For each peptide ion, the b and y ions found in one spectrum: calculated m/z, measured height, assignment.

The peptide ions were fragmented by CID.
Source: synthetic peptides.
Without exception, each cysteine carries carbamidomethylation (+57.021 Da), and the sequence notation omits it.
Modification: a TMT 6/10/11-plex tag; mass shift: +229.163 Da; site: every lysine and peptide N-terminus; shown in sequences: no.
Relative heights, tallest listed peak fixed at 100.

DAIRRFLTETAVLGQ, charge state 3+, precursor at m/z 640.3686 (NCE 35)
[204.10,3%] (y2)
[317.18,4%] (y3)
[343.21,3%] (b4 2+)
[345.20,5%] (b1)
[416.25,2%] (y4)
[421.26,2%] (b5 2+)
[487.29,4%] (y5)
[494.80,10%] (b6 2+)
[529.32,4%] (b3)
[551.34,4%] (b7 2+)
[588.34,4%] (y6)
[601.86,9%] (b8 2+)
[617.84,63%] (y11 2+)
[666.39,14%] (b9 2+)
[685.42,2%] (b4)
[695.89,2%] (y12 2+)
[717.38,7%] (y7)
[752.43,64%] (b11 2+)
[787.95,42%] (y14 2+)
[801.96,71%] (b12 2+)
[818.43,2%] (y8)
[858.50,100%] (b13 2+)
[887.01,87%] (b14 2+)

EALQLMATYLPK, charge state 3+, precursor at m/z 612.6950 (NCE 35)
[237.17,1%] (y2 2+)
[293.71,1%] (y3 2+)
[376.28,5%] (y1)
[473.33,100%] (y2)
[526.80,2%] (y7 2+)
[543.33,2%] (b3)
[583.35,2%] (y8 2+)
[586.41,30%] (y3)
[671.39,5%] (b4)
[749.48,5%] (y4)
[784.48,10%] (b5)
[850.52,2%] (y5)
[915.52,2%] (b6)
[986.55,2%] (b7)

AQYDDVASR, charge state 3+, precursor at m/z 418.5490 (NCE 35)
[131.58,2%] (y2 2+)
[167.10,1%] (y3 2+)
[175.12,16%] (y1)
[262.15,11%] (y2)
[274.15,13%] (y5 2+)
[301.21,1%] (b1)
[331.66,2%] (y6 2+)
[333.19,100%] (y3)
[432.26,55%] (y4)
[547.28,31%] (y5)
[592.33,3%] (b3)
[662.31,37%] (y6)
[707.36,3%] (b4)

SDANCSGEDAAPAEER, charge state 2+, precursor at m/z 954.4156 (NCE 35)
[304.16,10%] (y2)
[317.20,2%] (b1)
[432.23,24%] (b2)
[433.20,3%] (y3)
[503.27,3%] (b3)
[504.24,2%] (y4)
[601.29,22%] (y5)
[617.31,8%] (b4)
[672.33,9%] (y6)
[743.37,100%] (y7)
[777.34,5%] (b5)
[858.40,13%] (y8)
[864.37,6%] (b6)
[921.39,3%] (b7)
[987.44,2%] (y9)
[1044.46,6%] (y10)
[1050.44,12%] (b8)
[1131.49,8%] (y11)
[1165.46,79%] (b9)
[1236.50,16%] (b10)
[1291.52,5%] (y12)
[1307.54,32%] (b11)
[1405.56,5%] (y13)
[1475.63,1%] (b13)
[1476.60,22%] (y14)
[1591.63,3%] (y15)
[1604.67,8%] (b14)
[1733.71,5%] (b15)

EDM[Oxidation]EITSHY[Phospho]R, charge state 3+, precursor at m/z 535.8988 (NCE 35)
[175.12,11%] (y1)
[278.11,22%] (y3 2+)
[321.62,24%] (y4 2+)
[359.21,4%] (b1)
[372.15,43%] (y5 2+)
[418.15,34%] (y2)
[428.69,27%] (y6 2+)
[474.24,39%] (b2)
[493.21,4%] (y7 2+)
[555.21,30%] (y3)
[566.73,24%] (y8 2+)
[594.77,4%] (b8 2+)
[621.28,18%] (b3)
[624.24,8%] (y9 2+)
[642.24,56%] (y4)
[716.29,12%] (b9 2+)
[743.29,100%] (y5)
[750.32,87%] (b4)
[856.37,7%] (y6)
[863.40,21%] (b5)
[964.45,7%] (b6)
[1051.48,3%] (b7)

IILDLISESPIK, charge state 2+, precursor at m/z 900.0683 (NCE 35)
[343.25,19%] (b1)
[376.28,25%] (y1)
[456.34,26%] (b2)
[489.36,2%] (y2)
[569.42,18%] (b3)
[586.41,48%] (y3)
[672.40,3%] (y10 2+)
[673.44,59%] (y4)
[684.45,100%] (b4)
[797.53,64%] (b5)
[802.49,19%] (y5)
[889.52,45%] (y6)
[910.62,38%] (b6)
[997.65,17%] (b7)
[1002.60,35%] (y7)
[1115.69,57%] (y8)
[1126.69,23%] (b8)
[1213.72,28%] (b9)
[1230.71,25%] (y9)
[1310.78,1%] (b10)
[1343.80,24%] (y10)
[1423.86,9%] (b11)
[1456.88,23%] (y11)

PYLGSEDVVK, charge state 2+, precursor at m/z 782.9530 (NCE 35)
[376.28,80%] (y1)
[475.34,21%] (y2)
[490.29,52%] (b2)
[574.41,92%] (y3)
[603.37,52%] (b3)
[619.85,2%] (y9 2+)
[660.39,20%] (b4)
[689.44,35%] (y4)
[747.42,18%] (b5)
[818.48,12%] (y5)
[876.47,25%] (b6)
[905.51,19%] (y6)
[962.54,69%] (y7)
[991.49,100%] (b7)
[1075.62,28%] (y8)
[1090.56,29%] (b8)
[1189.63,49%] (b9)
[1238.68,9%] (y9)

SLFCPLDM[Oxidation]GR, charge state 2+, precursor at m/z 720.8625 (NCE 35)
[317.20,8%] (b1)
[379.18,41%] (y3)
[430.29,12%] (b2)
[494.20,2%] (y4)
[577.35,15%] (b3)
[704.34,10%] (y6)
[737.39,21%] (b4)
[864.37,9%] (y7)
[947.52,11%] (b6)
[1011.44,10%] (y8)
[1062.55,100%] (b7)
[1124.52,6%] (y9)
[1209.58,2%] (b8)
[1266.61,5%] (b9)

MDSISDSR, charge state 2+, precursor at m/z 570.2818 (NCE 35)
[175.12,2%] (y1)
[262.15,57%] (y2)
[361.21,2%] (b1)
[377.18,1%] (y3)
[464.21,1%] (y4)
[476.24,14%] (b2)
[563.27,2%] (b3)
[664.33,12%] (y6)
[676.35,5%] (b4)
[763.39,3%] (b5)
[779.35,2%] (y7)
[878.41,100%] (b6)
[965.44,3%] (b7)

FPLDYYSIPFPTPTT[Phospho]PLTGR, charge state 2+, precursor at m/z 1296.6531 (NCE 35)
[377.24,10%] (b1)
[474.29,3%] (b2)
[543.32,69%] (y5)
[587.38,8%] (b3)
[682.83,4%] (y12 2+)
[702.40,72%] (b4)
[724.34,4%] (y6)
[739.38,2%] (y13 2+)
[782.89,2%] (y14 2+)
[825.39,6%] (y7)
[864.42,3%] (y15 2+)
[865.47,16%] (b5)
[922.44,16%] (y8)
[945.96,2%] (y16 2+)
[1003.47,4%] (y17 2+)
[1023.49,8%] (y9)
[1028.53,27%] (b6)
[1060.01,3%] (y18 2+)
[1108.54,25%] (y19 2+)
[1115.56,41%] (b7)
[1120.54,23%] (y10)
[1228.65,100%] (b8)
[1267.61,25%] (y11)
[1325.70,4%] (b9)
[1364.66,54%] (y12)
[1472.77,38%] (b10)
[1477.75,5%] (y13)
[1564.78,12%] (y14)
[1569.82,3%] (b11)
[1670.87,15%] (b12)
[1727.84,3%] (y15)
[1868.97,3%] (b14)
[1890.90,16%] (y16)

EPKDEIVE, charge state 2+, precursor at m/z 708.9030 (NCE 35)
[359.21,17%] (b1)
[360.21,2%] (y3)
[464.78,100%] (b4 2+)
[529.80,66%] (y7 2+)
[585.84,58%] (b6 2+)
[635.38,61%] (b7 2+)
[813.52,1%] (b3)
[928.55,2%] (b4)
[1057.59,2%] (b5)
[1058.59,29%] (y7)
[1170.68,3%] (b6)